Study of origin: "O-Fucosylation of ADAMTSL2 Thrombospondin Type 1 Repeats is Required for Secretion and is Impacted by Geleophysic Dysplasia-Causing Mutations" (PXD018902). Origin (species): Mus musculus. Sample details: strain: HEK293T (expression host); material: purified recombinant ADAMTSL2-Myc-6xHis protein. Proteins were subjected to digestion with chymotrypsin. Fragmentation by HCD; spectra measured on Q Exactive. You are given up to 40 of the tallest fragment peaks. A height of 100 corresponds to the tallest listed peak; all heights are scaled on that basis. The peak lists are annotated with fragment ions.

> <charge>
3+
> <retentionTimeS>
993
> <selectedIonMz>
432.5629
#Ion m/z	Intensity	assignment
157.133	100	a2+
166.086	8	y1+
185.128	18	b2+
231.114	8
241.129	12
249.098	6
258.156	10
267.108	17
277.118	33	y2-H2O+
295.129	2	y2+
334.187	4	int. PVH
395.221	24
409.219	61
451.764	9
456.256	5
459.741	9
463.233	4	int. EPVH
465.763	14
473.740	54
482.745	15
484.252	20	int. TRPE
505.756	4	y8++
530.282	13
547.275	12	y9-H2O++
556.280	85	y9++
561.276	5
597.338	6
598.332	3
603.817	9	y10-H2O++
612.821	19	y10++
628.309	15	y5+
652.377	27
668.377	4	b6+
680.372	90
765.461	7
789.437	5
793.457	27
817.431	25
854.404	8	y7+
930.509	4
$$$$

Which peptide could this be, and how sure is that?
ALTRPEPVHEF (confident, 99%)

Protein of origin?
ADAMTS-like protein 2 (Adamtsl2, Q7TSK7), residues 612 to 622.

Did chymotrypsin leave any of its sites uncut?
Cleavage was missed after L2, for a total of 1.